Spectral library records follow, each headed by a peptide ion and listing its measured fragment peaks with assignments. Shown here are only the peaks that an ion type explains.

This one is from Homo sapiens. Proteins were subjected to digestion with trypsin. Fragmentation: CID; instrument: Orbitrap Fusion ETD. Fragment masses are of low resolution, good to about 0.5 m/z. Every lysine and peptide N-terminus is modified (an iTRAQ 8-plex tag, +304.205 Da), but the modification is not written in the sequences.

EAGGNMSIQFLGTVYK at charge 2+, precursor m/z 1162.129
434.3 435 b1
451.3 550 y1
505.3 154 b2
614.4 630 y2
615.4 214 y2 isotope
630.3 222 y8^2
713.5 268 y3
733.5 257 b5
814.5 190 y4
864.5 429 b6
865.4 230 b6 isotope
871.6 954 y5
872.5 389 y5 isotope
933.5 280 b7-H2O
951.5 265 b7
952.6 162 b7 isotope
984.6 448 y6
985.6 350 y6 isotope
1046.5 636 b8-H2O
1064.5 581 b8
1065.5 306 b8 isotope
1131.7 534 y7
1132.7 339 y7 isotope
1153.0 307 precursor-H2O^2
1192.6 668 b9
1193.6 328 b9 isotope
1242.8 172 y8-NH3
1243.8 170 y8-NH3 isotope
1259.8 433 y8
1260.8 394 y8 isotope
1339.7 622 b10
1340.8 456 b10 isotope
1372.9 188 y9
1373.7 189 y9 isotope
1452.8 999 b11
1453.8 453 b11 isotope
1460.0 242 y10
1460.8 232 y10 isotope
1509.9 280 b12
1510.8 204 b12 isotope
1610.9 198 b13
1691.9 334 b14-H2O
1710.0 448 b14
1711.0 201 b14 isotope
1819.0 180 y14
1872.9 510 b15
1874.0 451 b15 isotope
1890.0 276 y15
Assignment confidence: 99%

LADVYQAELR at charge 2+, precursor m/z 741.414
288.2 220 y2
417.3 48 y3
418.3 555 b1
419.3 126 b1 isotope
488.3 226 y4
489.3 153 b2
604.4 620 b3
605.4 142 b3 isotope
616.3 74 y5
703.5 211 b4
704.4 85 b4 isotope
732.4 189 precursor-H2O^2
779.4 182 y6
780.4 82 y6 isotope
866.5 92 b5
878.5 668 y7
879.5 335 y7 isotope
993.5 283 y8
1064.6 999 y9
1177.6 823 b8-NH3
1194.8 477 b8
1195.6 232 b8 isotope
1307.8 42 b9
Assignment confidence: 99%

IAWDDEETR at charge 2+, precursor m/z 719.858
276.2 390 y2
390.3 117 a1
405.3 71 y3
418.3 503 b1
489.3 203 b2
534.3 472 y4
535.3 108 y4 isotope
632.2 63 y5-NH3
649.3 312 y5
650.3 82 y5 isotope
675.5 81 b3
710.4 436 precursor-H2O^2
764.3 118 y6
765.4 49 y6 isotope
790.4 270 b4
791.4 96 b4 isotope
905.5 422 b5
906.4 176 b5 isotope
950.4 262 y7
951.4 131 y7 isotope
1021.4 999 y8
1022.4 534 y8 isotope
1034.5 111 b6
1035.6 60 b6 isotope
1163.6 417 b7
1164.5 203 b7 isotope
Assignment confidence: 99%